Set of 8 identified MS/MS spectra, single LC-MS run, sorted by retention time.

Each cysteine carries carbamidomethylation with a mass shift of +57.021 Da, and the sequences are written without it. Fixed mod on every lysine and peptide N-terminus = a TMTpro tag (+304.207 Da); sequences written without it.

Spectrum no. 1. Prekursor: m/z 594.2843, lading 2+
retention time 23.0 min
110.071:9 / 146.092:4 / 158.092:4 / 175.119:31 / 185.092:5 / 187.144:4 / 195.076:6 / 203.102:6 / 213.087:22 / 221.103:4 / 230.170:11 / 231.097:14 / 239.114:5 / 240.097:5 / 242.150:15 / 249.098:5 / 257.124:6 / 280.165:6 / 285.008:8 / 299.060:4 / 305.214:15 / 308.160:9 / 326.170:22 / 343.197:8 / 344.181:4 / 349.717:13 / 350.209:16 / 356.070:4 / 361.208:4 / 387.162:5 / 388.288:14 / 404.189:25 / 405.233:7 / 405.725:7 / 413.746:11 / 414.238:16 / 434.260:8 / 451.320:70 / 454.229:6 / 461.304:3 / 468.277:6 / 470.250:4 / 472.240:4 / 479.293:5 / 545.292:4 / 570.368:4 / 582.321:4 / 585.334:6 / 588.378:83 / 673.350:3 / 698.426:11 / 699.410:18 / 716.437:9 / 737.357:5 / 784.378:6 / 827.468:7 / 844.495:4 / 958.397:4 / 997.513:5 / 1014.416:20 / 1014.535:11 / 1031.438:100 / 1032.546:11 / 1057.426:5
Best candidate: YNSDNDR
Confidence: fairly high
Monoisotopic mass: 1186.5539 Da
Cleavages seen: 4 of 6
Organism: Mus musculus
Fragment matches: 158.092 y1-NH3; 175.119 y1; 305.214 tag ion; 387.162 y3-NH3; 404.189 y3; 468.277 b1; 582.321 b2; 784.378 b4

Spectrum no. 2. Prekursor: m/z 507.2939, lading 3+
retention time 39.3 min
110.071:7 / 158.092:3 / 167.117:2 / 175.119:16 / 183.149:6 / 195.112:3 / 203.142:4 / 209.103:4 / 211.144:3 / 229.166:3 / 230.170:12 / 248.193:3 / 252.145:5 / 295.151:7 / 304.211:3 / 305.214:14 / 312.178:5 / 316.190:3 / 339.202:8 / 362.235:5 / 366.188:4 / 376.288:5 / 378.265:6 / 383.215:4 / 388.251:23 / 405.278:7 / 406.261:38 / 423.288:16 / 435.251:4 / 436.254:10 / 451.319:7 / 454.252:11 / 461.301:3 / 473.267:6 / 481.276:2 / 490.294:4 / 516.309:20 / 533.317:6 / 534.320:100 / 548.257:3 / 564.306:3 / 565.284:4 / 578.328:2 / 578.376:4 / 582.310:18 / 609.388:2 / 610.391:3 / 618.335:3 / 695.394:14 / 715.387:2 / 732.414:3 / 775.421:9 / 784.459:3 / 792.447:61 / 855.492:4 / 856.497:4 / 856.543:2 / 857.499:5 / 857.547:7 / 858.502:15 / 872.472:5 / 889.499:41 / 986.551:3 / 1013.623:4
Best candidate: TQPPPLQAAHR
Confidence: high
Monoisotopic mass: 1518.8592 Da
Cleavages seen: 10 of 10
Organism: Mus musculus
Fragment matches: 110.071 immonium H; 158.092 y1-NH3; 167.117 internal PP-CO; 175.119 y1; 183.149 internal PL-CO; 195.112 internal PP; 209.103 internal AH; 211.144 internal PL; 295.151 y2-NH3; 305.214 tag ion; 312.178 y2; 339.202 internal PLQ; 366.188 y3-NH3; 378.265 a1; 383.215 y3; 406.261 b1; 436.254 internal PPLQ; 454.252 y4; 481.276 internal PLQAA; 516.309 b2-H2O; 534.320 b2; 565.284 y5-NH3; 578.328 internal PPLQAA; 582.310 y5; 618.335 internal PLQAAH; 695.394 y6; 775.421 y7-NH3; 792.447 y7; 872.472 y8-NH3; 889.499 y8; 986.551 y9

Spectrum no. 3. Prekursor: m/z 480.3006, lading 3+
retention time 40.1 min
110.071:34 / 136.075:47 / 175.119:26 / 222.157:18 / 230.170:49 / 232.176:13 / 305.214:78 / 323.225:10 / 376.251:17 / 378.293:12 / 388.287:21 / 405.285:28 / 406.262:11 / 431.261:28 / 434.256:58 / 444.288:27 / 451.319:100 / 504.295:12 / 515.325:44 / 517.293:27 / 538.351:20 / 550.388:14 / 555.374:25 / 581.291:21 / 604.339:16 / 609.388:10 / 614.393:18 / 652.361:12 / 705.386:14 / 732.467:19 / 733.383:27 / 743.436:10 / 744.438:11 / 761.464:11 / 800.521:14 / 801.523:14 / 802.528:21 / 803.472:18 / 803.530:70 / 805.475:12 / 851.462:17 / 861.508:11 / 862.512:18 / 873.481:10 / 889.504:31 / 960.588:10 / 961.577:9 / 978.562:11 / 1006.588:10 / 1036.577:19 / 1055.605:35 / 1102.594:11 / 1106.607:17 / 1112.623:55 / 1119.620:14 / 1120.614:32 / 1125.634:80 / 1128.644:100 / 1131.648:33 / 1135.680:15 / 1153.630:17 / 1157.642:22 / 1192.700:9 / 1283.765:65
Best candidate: RAVEEVK
Confidence: fairly high
Monoisotopic mass: 1437.8801 Da
Cleavages seen: 3 of 6
Fragment matches: 305.214 tag ion; 451.319 y1; 515.325 b2-NH3; 550.388 y2; 614.393 b3-NH3; 743.436 b4-NH3; 861.508 a5; 889.504 b5; 978.562 y6

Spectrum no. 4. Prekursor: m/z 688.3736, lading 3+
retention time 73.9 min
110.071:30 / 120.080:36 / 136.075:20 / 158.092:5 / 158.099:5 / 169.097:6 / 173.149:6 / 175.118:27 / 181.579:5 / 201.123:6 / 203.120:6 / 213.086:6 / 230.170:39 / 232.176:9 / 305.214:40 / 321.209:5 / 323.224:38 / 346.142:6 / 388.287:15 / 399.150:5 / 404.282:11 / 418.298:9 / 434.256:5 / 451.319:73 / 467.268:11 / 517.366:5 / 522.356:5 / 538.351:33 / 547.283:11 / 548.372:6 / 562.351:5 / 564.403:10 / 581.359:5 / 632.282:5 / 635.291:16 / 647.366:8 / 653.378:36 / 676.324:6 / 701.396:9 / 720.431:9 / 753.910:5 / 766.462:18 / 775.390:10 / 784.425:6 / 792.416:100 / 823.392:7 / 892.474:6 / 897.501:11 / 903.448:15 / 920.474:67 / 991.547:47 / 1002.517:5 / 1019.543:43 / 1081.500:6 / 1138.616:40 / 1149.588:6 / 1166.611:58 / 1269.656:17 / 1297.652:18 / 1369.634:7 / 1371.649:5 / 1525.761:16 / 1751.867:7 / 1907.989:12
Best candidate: RSEDQVFMIDSK
Confidence: high
Monoisotopic mass: 2062.1014 Da
Cleavages seen: 8 of 11
Organism: Mus musculus
Fragment matches: 120.080 immonium F; 305.214 tag ion; 451.319 y1; 538.351 y2; 653.378 y3; 766.462 y4; 775.390 b4-NH3; 792.416 b4; 892.474 a5; 897.501 y5; 903.448 b5-NH3; 920.474 b5; 991.547 a6; 1002.517 b6-NH3; 1019.543 b6; 1138.616 a7; 1149.588 b7-NH3; 1166.611 b7; 1269.656 a8; 1297.652 b8; 1525.761 b10

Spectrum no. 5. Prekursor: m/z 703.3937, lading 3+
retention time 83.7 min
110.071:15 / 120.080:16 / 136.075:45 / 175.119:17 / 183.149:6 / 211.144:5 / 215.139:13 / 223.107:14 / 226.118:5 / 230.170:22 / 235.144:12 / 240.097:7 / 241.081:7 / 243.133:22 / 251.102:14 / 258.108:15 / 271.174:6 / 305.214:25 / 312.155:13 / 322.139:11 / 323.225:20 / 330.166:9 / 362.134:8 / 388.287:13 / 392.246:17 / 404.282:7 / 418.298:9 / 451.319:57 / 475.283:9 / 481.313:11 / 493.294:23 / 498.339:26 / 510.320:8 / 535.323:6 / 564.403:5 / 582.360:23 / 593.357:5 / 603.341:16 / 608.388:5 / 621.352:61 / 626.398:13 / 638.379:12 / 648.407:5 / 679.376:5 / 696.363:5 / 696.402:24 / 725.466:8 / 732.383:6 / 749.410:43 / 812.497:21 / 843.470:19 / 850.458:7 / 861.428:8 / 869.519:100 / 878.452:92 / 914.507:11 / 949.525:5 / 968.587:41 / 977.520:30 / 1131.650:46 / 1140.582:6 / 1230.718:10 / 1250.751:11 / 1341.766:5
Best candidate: STQQEVYVGSVQPILR
Confidence: high
Monoisotopic mass: 2107.1598 Da
Cleavages seen: 13 of 15
Organism: Mus musculus
Fragment matches: 136.075 immonium Y; 175.119 y1; 183.149 internal PI-CO; 211.144 internal PI; 226.118 internal QP; 240.097 internal QE-H2O; 258.108 internal QE; 271.174 y2-NH3; 305.214 tag ion; 392.246 b1; 475.283 b2-H2O; 481.313 y4-NH3; 493.294 b2; 498.339 y4; 593.357 a3; 603.341 b3-H2O; 621.352 b3; 626.398 y5; 725.466 y6; 732.383 b4-NH3; 749.410 b4; 812.497 y7; 850.458 y15-NH3++; 861.428 b5-NH3; 869.519 y8; 878.452 b5; 949.525 a6; 968.587 y9; 977.520 b6; 1131.650 y10; 1140.582 b7; 1230.718 y11

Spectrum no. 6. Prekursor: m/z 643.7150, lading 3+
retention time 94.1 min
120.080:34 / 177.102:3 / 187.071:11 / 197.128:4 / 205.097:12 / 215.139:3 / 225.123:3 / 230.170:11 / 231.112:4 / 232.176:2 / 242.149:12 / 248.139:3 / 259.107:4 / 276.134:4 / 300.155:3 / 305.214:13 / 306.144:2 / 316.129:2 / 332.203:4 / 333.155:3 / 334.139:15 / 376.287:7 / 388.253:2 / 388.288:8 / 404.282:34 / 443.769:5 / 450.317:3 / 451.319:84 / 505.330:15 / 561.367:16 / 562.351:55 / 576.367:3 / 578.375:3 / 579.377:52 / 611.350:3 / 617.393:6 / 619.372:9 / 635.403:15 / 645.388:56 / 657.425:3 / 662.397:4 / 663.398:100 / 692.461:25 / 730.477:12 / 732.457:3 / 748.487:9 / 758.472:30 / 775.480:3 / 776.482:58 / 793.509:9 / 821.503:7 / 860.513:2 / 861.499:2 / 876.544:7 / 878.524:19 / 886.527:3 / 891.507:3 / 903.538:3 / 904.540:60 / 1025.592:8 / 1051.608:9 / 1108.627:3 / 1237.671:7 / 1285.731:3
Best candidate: VTGTLQFGELQK
Confidence: high
Monoisotopic mass: 1928.1228 Da
Cleavages seen: 11 of 11
Organism: Mus musculus
Fragment matches: 120.080 immonium F; 177.102 internal FG-CO; 187.071 internal GE; 197.128 internal TL-H2O; 205.097 internal FG; 215.139 internal TL; 242.149 internal LQ; 248.139 internal QF-CO; 276.134 internal QF; 300.155 internal GEL; 305.214 tag ion; 316.129 internal FGE-H2O; 333.155 internal QFG; 334.139 internal FGE; 376.287 a1; 404.282 b1; 451.319 y1; 505.330 b2; 561.367 y2-H2O; 562.351 b3; 579.377 y2; 635.403 a4; 645.388 b4-H2O; 663.398 b4; 692.461 y3; 748.487 a5; 758.472 b5-H2O; 776.482 b5; 821.503 y4; 860.513 y5-H2O; 861.499 y5-NH3; 876.544 a6; 878.524 y5; 886.527 b6-H2O; 904.540 b6; 1025.592 y6; 1051.608 b7; 1108.627 b8; 1237.671 b9

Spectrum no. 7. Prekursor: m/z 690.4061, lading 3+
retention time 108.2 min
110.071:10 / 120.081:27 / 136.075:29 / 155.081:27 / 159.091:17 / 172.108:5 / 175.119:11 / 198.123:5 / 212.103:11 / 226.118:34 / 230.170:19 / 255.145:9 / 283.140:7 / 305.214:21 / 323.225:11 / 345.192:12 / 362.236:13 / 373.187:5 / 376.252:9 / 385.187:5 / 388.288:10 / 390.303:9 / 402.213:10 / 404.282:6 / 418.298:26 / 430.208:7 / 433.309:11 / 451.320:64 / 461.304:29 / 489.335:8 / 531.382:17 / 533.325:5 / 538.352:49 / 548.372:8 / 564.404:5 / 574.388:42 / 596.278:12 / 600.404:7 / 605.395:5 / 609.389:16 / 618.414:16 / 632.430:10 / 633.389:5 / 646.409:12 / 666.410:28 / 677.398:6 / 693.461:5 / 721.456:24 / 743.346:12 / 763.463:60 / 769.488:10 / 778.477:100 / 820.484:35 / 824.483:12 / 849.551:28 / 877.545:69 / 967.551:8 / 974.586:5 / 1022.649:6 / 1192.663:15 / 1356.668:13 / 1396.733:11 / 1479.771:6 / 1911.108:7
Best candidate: IVGFRPEFGDPVK
Confidence: fairly high
Monoisotopic mass: 2068.1966 Da
Cleavages seen: 5 of 12
Organism: Mus musculus
Fragment matches: 120.081 immonium F; 305.214 tag ion; 390.303 a1; 418.298 b1; 433.309 y1-H2O; 451.320 y1; 574.388 b3; 693.461 a4; 721.456 b4; 1192.663 y8

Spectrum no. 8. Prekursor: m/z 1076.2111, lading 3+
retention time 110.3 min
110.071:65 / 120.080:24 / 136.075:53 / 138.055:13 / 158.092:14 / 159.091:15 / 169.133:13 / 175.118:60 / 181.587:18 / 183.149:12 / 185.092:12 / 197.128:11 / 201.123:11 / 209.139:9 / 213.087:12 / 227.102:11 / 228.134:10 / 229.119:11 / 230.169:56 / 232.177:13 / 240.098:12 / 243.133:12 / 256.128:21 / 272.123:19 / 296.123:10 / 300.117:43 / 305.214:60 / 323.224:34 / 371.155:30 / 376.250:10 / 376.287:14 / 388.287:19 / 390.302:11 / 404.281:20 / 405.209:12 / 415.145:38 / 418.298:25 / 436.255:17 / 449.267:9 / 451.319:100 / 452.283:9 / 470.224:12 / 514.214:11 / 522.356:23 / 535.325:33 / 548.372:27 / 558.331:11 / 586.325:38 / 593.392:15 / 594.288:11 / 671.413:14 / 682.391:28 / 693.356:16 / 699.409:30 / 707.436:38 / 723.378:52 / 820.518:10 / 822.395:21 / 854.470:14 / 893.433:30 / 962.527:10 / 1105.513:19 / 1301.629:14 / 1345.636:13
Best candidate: CEVEAPDPVHVYWLLNGVPVQDTER
Confidence: fairly high
Monoisotopic mass: 3225.6089 Da
Cleavages seen: 8 of 24
Organism: Mus musculus
Fragment matches: 110.071 immonium H; 136.075 immonium Y; 158.092 y1-NH3; 159.091 immonium W; 175.118 y1; 305.214 tag ion; 405.209 y3; 594.288 b2; 693.356 b3; 822.395 b4; 893.433 b5; 1105.513 b7; 1301.629 b9

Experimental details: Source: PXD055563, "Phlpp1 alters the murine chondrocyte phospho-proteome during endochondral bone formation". Organism: Mus musculus. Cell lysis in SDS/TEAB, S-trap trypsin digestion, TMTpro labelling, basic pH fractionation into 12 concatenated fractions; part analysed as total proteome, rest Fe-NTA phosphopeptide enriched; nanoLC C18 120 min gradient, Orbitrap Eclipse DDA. The sample: material: chondrocytes; extract: total protein (unenriched); fraction: 01. Cleavage enzyme: trypsin.